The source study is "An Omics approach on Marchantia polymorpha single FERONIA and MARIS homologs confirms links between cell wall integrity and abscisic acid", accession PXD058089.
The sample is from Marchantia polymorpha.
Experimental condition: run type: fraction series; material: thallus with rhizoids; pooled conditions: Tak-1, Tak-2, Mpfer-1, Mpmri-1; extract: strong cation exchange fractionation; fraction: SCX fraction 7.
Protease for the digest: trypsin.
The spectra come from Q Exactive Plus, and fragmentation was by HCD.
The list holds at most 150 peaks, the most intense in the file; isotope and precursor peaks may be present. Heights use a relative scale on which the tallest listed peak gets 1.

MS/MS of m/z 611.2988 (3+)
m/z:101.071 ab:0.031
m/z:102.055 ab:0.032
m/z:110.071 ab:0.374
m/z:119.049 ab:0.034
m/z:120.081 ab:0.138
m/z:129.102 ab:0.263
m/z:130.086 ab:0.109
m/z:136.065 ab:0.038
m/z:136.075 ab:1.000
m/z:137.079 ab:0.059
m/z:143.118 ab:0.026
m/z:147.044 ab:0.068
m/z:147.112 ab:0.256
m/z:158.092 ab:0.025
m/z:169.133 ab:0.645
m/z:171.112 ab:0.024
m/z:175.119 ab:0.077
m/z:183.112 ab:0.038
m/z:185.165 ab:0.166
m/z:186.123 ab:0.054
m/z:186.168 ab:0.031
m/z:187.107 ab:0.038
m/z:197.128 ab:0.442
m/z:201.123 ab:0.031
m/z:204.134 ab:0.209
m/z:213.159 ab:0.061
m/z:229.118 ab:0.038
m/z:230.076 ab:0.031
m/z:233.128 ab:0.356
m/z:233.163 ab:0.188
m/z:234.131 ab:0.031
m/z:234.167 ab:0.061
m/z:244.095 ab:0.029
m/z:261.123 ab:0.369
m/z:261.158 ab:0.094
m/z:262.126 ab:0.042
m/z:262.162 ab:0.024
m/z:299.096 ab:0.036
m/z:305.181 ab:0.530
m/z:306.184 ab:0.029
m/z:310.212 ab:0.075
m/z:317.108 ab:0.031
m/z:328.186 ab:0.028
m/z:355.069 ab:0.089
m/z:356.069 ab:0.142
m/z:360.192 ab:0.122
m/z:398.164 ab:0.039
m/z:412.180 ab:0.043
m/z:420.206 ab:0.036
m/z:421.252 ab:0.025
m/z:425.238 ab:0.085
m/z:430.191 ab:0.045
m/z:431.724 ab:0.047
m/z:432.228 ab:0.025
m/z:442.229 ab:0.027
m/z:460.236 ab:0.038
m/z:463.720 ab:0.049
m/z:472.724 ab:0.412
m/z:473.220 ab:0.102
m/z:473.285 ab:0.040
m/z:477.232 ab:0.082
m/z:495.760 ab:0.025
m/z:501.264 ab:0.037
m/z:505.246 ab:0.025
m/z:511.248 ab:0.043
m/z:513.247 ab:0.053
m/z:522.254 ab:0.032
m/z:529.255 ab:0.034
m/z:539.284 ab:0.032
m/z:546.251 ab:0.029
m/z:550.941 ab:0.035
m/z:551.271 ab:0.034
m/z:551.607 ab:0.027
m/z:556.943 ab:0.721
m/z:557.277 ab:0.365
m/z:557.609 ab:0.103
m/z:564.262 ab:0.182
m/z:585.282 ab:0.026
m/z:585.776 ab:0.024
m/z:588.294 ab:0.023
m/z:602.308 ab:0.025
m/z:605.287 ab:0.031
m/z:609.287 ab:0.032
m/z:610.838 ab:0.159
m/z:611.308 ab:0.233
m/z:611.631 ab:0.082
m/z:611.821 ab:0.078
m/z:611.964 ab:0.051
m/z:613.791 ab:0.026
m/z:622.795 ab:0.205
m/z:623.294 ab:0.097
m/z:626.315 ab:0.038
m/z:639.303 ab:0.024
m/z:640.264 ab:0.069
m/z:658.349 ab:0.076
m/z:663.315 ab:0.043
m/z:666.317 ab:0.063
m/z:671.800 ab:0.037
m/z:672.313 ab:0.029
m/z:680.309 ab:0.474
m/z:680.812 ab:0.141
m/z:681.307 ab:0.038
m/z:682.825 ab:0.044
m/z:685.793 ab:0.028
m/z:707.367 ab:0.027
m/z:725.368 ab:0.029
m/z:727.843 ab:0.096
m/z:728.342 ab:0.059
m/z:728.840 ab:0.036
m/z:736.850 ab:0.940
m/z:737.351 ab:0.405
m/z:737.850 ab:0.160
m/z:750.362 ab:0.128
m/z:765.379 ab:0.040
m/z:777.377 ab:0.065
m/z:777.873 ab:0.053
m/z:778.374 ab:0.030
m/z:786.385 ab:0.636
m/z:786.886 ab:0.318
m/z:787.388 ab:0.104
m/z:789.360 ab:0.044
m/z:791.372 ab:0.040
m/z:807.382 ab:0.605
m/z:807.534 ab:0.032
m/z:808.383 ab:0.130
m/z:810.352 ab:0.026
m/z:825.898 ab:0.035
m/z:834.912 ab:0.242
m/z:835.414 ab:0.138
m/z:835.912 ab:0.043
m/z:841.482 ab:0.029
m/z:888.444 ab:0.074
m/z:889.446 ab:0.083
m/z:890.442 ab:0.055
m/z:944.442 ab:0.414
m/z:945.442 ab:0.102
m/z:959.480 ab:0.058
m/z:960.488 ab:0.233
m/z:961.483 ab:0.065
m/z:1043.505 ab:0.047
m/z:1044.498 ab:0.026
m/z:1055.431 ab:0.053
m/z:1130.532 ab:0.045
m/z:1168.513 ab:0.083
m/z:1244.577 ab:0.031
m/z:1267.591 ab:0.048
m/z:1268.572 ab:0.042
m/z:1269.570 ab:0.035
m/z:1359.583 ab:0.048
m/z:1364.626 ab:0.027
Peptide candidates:
1. YPVIDNSVHGSVSGDTGK: 99%
Molecular formula: C78H122N22O29; Precursor error: -0.1 ppm; Bonds covered: 17 of 17; Precursor neutral mass: 1830.875 Da; Order not fixed by the main ion series: none
Peak assignments: {"136.075": "Imm-Y", "736.850": "y15^2+", "556.943": "y17^3+", "169.133": "PV-CO internal", "786.385": "y16^2+", "807.382": "y9", "305.181": "y3", "680.309": "y14^2+", "197.128": "PV internal", "944.442": "y10", "472.724": "y10^2+", "737.351": "y15^2+ isotope", "110.071": "Imm-H", "261.123": "b2", "557.277": "y17^3+ isotope", "233.128": "a2", "786.886": "y16^2+ isotope", "129.102": "y1-H2O", "147.112": "y1", "834.912": "y17^2+", "204.134": "y2", "622.795": "y13^2+", "564.262": "y6", "185.165": "VI-CO internal", "737.850": "y15^2+ 2nd isotope", "680.812": "y14^2+ isotope", "835.414": "y17^2+ isotope", "808.383": "y9 isotope", "750.362": "y8", "360.192": "b3", "130.086": "y1-NH3", "787.388": "y16^2+ 2nd isotope", "557.609": "y17^3+ 2nd isotope", "945.442": "y10 isotope", "623.294": "y13^2+ isotope", "727.843": "y15-H2O^2+", "425.238": "PVID internal", "889.446": "b8 isotope", "477.232": "y5", "310.212": "PVI internal", "888.444": "b8", "777.377": "y16-H2O^2+", "213.159": "VI internal", "137.079": "Imm-Y isotope", "728.342": "y15-H2O^2+ isotope", "890.442": "b8 2nd isotope", "186.123": "y2-H2O", "777.873": "y16-H2O^2+ isotope", "463.720": "y10-H2O^2+", "1043.505": "y11", "430.191": "IDNS internal", "1130.532": "y12", "835.912": "y17^2+ 2nd isotope", "262.126": "b2 isotope", "626.315": "PVIDNS internal", "187.107": "y2-NH3", "229.118": "ID internal", "671.800": "y14-NH3^2+", "299.096": "DNS-H2O internal", "728.840": "y15-H2O^2+ 2nd isotope", "420.206": "y4", "825.898": "y17-H2O^2+", "539.284": "PVIDN internal", "522.254": "y11^2+", "234.131": "a2 isotope", "186.168": "VI-CO internal isotope", "201.123": "ID-CO internal", "1244.577": "y13", "317.108": "DNS internal", "230.076": "DN internal", "778.374": "y16-H2O^2+ 2nd isotope", "306.184": "y3 isotope", "546.251": "y6-H2O", "328.186": "VID internal", "442.229": "VIDN internal", "613.791": "y13-H2O^2+", "585.282": "b11^2+"}